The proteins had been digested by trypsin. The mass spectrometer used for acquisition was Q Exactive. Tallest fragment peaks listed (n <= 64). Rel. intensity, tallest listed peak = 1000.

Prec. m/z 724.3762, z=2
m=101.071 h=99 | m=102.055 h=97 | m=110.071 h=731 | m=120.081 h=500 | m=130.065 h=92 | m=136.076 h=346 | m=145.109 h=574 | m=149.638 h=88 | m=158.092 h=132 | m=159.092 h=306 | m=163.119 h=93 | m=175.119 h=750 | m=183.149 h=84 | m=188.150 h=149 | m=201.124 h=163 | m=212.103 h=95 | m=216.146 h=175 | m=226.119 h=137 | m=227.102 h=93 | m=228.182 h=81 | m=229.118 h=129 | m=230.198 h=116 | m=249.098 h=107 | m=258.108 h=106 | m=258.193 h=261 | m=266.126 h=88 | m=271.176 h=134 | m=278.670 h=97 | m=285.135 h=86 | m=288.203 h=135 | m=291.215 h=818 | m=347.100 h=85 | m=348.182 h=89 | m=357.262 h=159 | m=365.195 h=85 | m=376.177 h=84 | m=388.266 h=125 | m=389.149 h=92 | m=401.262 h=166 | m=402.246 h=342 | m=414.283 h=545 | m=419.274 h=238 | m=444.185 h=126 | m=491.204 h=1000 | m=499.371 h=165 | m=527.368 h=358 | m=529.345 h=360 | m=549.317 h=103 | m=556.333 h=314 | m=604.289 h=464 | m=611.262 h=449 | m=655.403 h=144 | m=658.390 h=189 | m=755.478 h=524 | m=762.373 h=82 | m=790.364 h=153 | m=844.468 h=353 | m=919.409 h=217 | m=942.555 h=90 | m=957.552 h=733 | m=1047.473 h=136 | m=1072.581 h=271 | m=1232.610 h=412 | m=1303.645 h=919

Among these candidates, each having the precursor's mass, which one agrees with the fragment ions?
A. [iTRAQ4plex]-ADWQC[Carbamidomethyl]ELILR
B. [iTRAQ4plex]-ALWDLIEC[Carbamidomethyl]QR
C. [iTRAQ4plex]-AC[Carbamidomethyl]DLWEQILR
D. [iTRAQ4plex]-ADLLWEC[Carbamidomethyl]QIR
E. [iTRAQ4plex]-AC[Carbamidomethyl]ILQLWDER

The peptide is [iTRAQ4plex]-AC[Carbamidomethyl]DLWEQILR (C). Count of matched b and y ions: 5 for A, 3 for B, 15 for C, 4 for D and 5 for E.

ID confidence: 0.99
Fragment ions: 175.119 is y1; 288.203 is y2; 529.345 is y4; 658.390 is y5; 844.468 is y6; 957.552 is y7; 1072.581 is y8; 1232.610 is y9; 216.146 is b1; 376.177 is b2; 491.204 is b3; 604.289 is b4; 790.364 is b5; 919.409 is b6; 1047.473 is b7; 158.092 is y1-NH3; 271.176 is y2-NH3; 188.150 is a1; 348.182 is a2; 762.373 is a5; 389.149 is C[Carbamidomethyl]DL internal; 444.185 is WEQ internal; 101.071 is immonium Q; 102.055 is immonium E; 159.092 is immonium W; 145.109 is intact tag